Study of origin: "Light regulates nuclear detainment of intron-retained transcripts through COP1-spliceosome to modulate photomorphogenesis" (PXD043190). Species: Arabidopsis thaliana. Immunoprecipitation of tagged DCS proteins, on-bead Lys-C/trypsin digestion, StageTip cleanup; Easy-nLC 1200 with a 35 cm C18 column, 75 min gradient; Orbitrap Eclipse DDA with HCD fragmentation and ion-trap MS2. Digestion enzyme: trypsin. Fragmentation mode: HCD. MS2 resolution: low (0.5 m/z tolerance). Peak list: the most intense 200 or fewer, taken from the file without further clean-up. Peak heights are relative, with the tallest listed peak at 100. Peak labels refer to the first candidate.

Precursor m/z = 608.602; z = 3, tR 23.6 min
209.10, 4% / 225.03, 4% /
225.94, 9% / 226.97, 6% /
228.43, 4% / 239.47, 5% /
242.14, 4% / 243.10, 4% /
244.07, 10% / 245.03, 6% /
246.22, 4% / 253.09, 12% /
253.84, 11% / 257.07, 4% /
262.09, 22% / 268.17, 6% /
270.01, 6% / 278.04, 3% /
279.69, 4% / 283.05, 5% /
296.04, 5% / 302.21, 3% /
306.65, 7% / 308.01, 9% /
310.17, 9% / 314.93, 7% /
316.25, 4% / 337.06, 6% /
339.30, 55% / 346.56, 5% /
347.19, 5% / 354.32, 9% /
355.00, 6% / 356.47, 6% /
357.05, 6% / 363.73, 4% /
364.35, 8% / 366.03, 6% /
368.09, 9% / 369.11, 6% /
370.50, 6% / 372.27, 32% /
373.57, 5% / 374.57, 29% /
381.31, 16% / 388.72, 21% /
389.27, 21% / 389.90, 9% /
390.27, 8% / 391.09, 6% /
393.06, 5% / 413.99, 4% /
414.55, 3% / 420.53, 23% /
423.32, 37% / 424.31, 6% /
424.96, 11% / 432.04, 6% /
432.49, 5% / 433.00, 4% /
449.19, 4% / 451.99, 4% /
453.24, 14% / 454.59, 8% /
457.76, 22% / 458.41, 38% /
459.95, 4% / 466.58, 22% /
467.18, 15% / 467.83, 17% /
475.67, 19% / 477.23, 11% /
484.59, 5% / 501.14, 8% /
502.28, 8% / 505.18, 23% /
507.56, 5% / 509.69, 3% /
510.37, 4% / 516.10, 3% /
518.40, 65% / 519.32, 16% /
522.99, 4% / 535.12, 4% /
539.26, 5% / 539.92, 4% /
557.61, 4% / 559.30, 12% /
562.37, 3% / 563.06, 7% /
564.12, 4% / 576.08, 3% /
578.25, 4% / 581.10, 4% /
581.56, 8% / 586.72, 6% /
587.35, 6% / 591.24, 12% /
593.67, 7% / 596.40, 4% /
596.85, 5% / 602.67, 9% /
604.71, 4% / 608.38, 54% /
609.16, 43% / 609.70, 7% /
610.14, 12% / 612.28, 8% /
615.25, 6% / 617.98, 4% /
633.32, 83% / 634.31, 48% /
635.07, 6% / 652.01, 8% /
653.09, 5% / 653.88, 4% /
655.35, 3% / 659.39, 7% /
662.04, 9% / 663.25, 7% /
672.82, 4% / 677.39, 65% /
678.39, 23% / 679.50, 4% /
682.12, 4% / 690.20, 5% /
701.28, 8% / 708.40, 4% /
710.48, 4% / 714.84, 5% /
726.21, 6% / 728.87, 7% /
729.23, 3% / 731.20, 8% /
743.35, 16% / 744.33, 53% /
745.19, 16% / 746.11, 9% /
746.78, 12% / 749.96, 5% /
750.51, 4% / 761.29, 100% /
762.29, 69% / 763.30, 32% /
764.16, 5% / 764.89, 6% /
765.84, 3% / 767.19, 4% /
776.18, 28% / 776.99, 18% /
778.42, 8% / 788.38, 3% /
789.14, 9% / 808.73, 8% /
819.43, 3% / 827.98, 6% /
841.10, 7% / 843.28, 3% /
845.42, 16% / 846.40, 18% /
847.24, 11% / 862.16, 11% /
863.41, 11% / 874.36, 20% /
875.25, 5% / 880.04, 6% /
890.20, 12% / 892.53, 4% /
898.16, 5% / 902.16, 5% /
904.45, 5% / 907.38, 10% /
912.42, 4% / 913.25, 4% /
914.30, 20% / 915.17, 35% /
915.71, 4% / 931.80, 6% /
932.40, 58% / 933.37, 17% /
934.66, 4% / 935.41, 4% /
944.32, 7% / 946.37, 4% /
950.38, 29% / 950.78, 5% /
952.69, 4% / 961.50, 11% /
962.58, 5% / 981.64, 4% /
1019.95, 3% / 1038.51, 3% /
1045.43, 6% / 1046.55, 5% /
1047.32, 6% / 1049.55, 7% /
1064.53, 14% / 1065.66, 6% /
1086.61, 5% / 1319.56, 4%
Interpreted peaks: y2 = 262.09 | y4 = 518.40 | y5 = 633.32 | y6 = 761.29 | y6^2+ = 381.31 | y7 = 874.36 | y8 = 961.50 | y12 = 1319.56 | b2 = 253.09 | b3 = 368.09 | b4 = 505.18 | b6 = 677.39 | b6^2+ = 339.30 | b7 = 776.18 | b7^2+ = 388.72 | b8 = 863.41 | b9 = 950.38 | b9^2+ = 475.67 | y6-H2O = 743.35 | b8-H2O^2+ = 423.32 | a4 = 477.23 | y2-H2O or b4-H2O^2+ = 244.07 | precursor-H2O^3+ = 602.67 | y4 13C = 519.32 | b6 13C = 678.39 | y7 13C = 875.25 | y8 13C = 962.58
Hits:
  DHDHGDVSSIQDQQSR (prob. 99%)
Mods: none | Formula: C71H110N26O31 | Calculated monoisotopic mass: 1822.7830 Da | Share of listed intensity explained: 31% | Backbone bonds with an ion: 11 of 15 | Measured neutral mass: 1822.784 Da | Residues the ladder does not order: D1-H2, G5-D6, S15-R16